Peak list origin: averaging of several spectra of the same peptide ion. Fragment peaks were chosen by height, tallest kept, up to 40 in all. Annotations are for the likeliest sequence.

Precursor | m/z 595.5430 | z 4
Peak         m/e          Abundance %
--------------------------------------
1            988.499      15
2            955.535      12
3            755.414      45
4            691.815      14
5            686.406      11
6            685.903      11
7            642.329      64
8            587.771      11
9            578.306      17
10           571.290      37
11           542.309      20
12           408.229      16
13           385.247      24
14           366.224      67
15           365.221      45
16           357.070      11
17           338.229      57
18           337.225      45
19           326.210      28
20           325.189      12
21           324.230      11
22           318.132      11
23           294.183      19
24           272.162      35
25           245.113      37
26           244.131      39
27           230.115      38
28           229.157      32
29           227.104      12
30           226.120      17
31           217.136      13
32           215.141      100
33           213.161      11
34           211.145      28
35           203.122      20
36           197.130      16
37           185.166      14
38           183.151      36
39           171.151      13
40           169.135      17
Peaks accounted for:
294.18: y2 +FK
408.23: y3 +N
571.29: y4 +Y
642.33: y5 +A
755.41: y6 +L
691.82: b11 2+
Match: DNDNKYKEIFDEILAYNFK
Confidence in the match: 90%
Modified residues: none | Monoisotopic mass: 2378.1430 Da | Intensity explained: 18% | Residues whose order the peaks leave open: D1-D11, E12-I13, F18-K19

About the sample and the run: This sample is of Escherichia coli origin. Peptides were fragmented with HCD.